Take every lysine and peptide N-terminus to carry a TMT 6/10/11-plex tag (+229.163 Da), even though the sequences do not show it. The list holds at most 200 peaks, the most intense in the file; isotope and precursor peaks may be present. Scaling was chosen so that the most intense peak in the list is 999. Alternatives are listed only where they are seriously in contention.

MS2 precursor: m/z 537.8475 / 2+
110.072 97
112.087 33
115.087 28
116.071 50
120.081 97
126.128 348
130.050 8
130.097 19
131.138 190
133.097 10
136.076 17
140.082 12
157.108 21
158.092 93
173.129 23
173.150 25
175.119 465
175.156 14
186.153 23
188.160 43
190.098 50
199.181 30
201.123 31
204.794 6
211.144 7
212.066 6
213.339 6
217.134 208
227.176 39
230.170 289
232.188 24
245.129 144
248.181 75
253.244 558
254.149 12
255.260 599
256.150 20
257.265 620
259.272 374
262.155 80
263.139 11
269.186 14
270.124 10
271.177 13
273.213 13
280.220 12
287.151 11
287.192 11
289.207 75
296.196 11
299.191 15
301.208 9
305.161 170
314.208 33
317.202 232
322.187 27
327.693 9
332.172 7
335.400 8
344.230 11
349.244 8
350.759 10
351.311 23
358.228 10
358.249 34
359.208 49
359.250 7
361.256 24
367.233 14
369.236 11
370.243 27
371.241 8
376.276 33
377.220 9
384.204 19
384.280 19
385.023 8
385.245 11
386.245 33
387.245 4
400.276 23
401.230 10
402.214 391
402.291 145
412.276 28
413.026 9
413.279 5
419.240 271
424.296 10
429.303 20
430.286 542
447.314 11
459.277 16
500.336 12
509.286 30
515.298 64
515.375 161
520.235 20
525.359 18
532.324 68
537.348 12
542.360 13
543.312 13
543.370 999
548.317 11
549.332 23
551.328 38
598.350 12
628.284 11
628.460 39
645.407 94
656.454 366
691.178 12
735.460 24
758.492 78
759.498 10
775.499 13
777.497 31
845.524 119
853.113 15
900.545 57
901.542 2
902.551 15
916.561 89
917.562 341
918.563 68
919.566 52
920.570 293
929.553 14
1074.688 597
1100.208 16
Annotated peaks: 543.370 -> b3, 1074.688 -> parent, 430.286 -> b2, 175.119 -> y1, 402.214 -> y3-17, 656.454 -> b4, 126.128 -> reporter ion, 230.170 -> tag ion, 419.240 -> y3, 317.202 -> b1, 217.134 -> internal-PF-28, 131.138 -> reporter ion, 305.161 -> y2-17, 515.375 -> a3, 402.291 -> a2, 245.129 -> internal-PF, 120.081 -> F immonium, 645.407 -> y5, 158.092 -> y1-17, 758.492 -> y6, 289.207 -> a1, 532.324 -> y4, 515.298 -> y4-17, 227.176 -> internal-LL, 628.460 -> a4, 112.087 -> R-17 immonium, 199.181 -> internal-LL-28, 412.276 -> b2-18, 322.187 -> y2, 157.108 -> y1-18, 525.359 -> b3-18, 759.498 -> y6 iso1, 401.230 -> y3-18, 211.144 -> internal-IP, 413.279 -> b2-18 iso1
Leading candidate: SLLIPFR (0.99)
Matched intensity: 57%
Bond coverage: 6 of 6
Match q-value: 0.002
Measured neutral mass: 1073.680 Da

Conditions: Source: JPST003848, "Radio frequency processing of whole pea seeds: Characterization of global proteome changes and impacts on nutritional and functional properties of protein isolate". The sample comes from Lathyrus oleraceus subsp. oleraceus. Sample conditions: material: seed protein isolate. The proteins were cleaved with trypsin. The instrument used was Q Exactive.